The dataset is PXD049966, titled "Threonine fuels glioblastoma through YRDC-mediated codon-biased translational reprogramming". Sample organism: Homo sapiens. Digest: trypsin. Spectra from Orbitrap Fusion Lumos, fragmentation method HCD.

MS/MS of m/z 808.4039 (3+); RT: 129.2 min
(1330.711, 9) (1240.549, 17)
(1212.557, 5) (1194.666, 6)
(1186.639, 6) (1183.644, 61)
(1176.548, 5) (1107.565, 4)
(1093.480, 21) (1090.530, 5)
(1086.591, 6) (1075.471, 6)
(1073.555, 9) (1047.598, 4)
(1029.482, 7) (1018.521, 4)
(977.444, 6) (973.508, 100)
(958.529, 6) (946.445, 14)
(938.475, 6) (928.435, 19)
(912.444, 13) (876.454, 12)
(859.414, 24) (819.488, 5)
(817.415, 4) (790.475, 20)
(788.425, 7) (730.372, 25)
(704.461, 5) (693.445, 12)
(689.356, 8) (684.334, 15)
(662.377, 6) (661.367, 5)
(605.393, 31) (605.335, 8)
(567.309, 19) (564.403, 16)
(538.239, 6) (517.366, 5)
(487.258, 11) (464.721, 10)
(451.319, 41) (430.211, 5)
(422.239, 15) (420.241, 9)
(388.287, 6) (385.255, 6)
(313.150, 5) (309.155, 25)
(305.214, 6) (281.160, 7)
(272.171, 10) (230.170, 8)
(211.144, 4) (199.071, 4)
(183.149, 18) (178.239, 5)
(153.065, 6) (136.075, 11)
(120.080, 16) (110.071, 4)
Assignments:
m/z 120.080: Imm-F
m/z 136.075: Imm-Y
m/z 183.149: int. PI-CO
m/z 211.144: int. PI
m/z 272.171: y2
m/z 305.214: intact tag
m/z 313.150: int. PSQ
m/z 385.255: y3
m/z 420.241: b1
m/z 487.258: y8^2
m/z 567.309: b2
m/z 661.367: y5
m/z 730.372: b3
m/z 859.414: b4
m/z 876.454: y7
m/z 928.435: b5-H2O
m/z 946.445: b5
m/z 973.508: y8
m/z 1029.482: b6-CH4SO
m/z 1075.471: b6-H2O
m/z 1086.591: y9
m/z 1093.480: b6
m/z 1176.548: b7-CH4SO
m/z 1183.644: y10
m/z 1212.557: a7
m/z 1240.549: b7
m/z 1330.711: y11
Peptide matches:
- (tmtpro)-DFYESM(ox)FPIPSQFELPR: confident, 99%
Mods: a TMTpro tag on the N-terminus and oxidation on M6; Explained intensity: 56%; Backbone bonds with an ion: 13 of 16; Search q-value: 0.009; Protein's organism: Homo sapiens; Measured neutral mass: 2422.190 Da; Order not fixed by the main ion series: S11-Q12, F13-E14, P16-R17